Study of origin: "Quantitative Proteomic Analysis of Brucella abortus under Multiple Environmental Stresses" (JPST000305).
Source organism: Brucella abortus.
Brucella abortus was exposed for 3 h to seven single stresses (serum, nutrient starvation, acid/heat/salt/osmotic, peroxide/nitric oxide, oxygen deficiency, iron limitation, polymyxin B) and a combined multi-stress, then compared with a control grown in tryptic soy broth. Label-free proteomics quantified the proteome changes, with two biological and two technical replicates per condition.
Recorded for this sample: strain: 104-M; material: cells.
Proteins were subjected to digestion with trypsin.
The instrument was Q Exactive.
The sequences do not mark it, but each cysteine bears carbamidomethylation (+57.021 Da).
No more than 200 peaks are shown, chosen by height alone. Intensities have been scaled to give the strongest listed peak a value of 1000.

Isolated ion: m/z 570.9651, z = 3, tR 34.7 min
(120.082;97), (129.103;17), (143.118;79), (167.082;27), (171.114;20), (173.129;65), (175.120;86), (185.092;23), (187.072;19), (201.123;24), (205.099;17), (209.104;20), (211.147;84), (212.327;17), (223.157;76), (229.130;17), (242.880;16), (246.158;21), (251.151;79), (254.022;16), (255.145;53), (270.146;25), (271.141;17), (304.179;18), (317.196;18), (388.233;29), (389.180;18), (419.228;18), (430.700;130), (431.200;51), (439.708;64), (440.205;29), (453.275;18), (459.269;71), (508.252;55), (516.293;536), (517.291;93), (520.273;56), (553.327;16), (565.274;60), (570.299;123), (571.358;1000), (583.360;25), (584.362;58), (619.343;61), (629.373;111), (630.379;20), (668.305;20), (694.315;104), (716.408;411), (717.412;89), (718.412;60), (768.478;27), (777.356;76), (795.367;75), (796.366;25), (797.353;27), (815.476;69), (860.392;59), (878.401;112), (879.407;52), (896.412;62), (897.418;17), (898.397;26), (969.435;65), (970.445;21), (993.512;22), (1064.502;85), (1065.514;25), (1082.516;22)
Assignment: HIAGEGETTVSLGAAAAR
Assignment confidence: 99%
PTMs: none
Chemical formula: C71H119N23O26
Share of listed intensity explained: 54%
Bond coverage: 14 of 17
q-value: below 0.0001
Protein's organism: Brucella abortus
Precursor neutral mass: 1709.873 Da
Explained peaks:
mz,ion
175.12,y1
246.16,y2
317.20,y3
388.23,y4
459.27,y5
516.29,y6
629.37,y7
716.41,y8
815.48,y9
251.15,b2
508.25,b5
565.27,b6
694.32,b7
795.37,b8
896.41,b9
1082.52,b11
229.13,y2-NH3
304.18,b3-H2O
777.36,b8-H2O
389.18,b8-H2O++
878.40,b9-H2O
439.71,b9-H2O++
1064.50,b11-H2O
223.16,a2
143.12,internal LG-CO
171.11,internal LG
173.13,internal TV-CO
187.07,internal GE
201.12,internal TV
271.14,internal GAAA
440.21,b9-H2O++ isotope
630.38,y7 isotope
717.41,y8 isotope
796.37,b8 isotope
879.41,b9-H2O isotope
897.42,b9 isotope
1065.51,b11-H2O isotope
Likely interfering peptide: FGSMVVTTGNK [z=2] - b2 205.10, y4 419.23, y5 520.27, y6 619.34, y7 718.41, y10 993.51